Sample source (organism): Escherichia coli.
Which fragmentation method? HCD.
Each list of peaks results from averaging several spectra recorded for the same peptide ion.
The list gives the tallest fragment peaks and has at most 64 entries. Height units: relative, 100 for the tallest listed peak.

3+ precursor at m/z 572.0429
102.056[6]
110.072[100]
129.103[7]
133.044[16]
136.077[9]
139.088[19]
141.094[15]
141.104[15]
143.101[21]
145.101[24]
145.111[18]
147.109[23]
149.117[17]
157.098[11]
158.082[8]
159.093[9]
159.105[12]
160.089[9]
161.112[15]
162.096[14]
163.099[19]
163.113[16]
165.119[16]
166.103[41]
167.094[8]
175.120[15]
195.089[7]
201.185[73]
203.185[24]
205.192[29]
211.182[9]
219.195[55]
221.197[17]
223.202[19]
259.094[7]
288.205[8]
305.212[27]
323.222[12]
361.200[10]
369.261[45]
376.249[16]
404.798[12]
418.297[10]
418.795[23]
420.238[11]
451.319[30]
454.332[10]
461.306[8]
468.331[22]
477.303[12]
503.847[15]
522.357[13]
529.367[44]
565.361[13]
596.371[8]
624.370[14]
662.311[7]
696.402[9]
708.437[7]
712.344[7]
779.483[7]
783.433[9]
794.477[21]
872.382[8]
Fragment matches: 451.32 -> y(1), 522.36 -> y(2), 708.44 -> y(3), 369.26 -> b(1)++, 418.80 -> b(2)++, 468.33 -> b(3)++, 503.85 -> b(4)++, 159.09 -> imm(W), 305.21 -> intact tag
Rank 1: (itraq8)-K(itraq8)VVAWAK(itraq8) 0.90
Molecular formula: C60[13C]21H136N19[15N]3O17
Monoisotopic mass: 1713.1069 Da
Intensity explained: 16%
From protein: Methylglyoxal reductase DkgB (dkgB, P30863)
Taxon: Escherichia coli